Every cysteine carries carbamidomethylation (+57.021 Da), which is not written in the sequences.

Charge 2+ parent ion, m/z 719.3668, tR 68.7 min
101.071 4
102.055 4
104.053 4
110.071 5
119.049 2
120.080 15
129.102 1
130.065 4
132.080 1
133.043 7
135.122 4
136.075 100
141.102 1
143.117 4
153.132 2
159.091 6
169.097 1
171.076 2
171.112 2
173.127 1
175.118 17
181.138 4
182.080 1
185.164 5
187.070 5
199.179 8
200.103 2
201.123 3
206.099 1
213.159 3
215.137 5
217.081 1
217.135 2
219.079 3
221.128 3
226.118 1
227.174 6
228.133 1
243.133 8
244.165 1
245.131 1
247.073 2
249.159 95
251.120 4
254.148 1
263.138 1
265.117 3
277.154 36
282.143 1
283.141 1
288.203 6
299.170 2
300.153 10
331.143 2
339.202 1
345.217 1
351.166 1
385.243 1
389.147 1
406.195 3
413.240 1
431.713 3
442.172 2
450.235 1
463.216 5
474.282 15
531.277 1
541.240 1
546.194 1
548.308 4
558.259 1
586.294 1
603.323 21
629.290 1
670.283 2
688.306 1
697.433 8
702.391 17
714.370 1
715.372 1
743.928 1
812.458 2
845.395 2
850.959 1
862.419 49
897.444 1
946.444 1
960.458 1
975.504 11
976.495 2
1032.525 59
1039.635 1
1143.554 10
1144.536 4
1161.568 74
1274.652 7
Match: YLEGLCVEWLR
Conf.: 0.99
Precursor error: +4.7 ppm
Explained intensity: 80%
Cleavages seen: 10 of 10
Precursor neutral mass: 1436.719 Da
Labelled peaks:
- 136.075: imm Y
- 249.159: a2
- 1161.568: y9
- 1032.525: y8
- 862.419: y6
- 277.154: b2
- 603.323: y4
- 175.118: y1
- 702.391: y5
- 474.282: y3
- 975.504: y7
- 1143.554: y9-H2O
- 300.153: int. LEG
- 243.133: int. LE
- 1274.652: y10
- 133.043: imm C(cam)
- 288.203: y2
- 159.091: imm W
- 215.137: int. LE-CO
- 463.216: b4
- 187.070: int. EG
- 143.117: int. GL-CO
- 102.055: imm E
- 1144.536: y9-NH3
- 406.195: b3
- 431.713: y6^2+
- 845.395: y6-NH3
- 171.112: int. GL
- 331.143: int. GLC
- 282.143: int. LEG-H2O
- 389.147: int. CVE
- 413.240: int. LEGL
- 586.294: y4-NH3

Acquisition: Organism: Homo sapiens. The sample: run type: fraction series; material: primary fibroblasts, quiescent; genotype: mixed 1:1: Atg5 knockout and wild type with vector; method: SILAC 13C6 Arg/Lys heavy (wild type) vs light (Atg5-/-), high-pH fractionation, Q Exactive; silac mix: heavy wild type plus vector, light Atg5-/-; fraction: fraction 6. The technique used to fragment the peptides was HCD.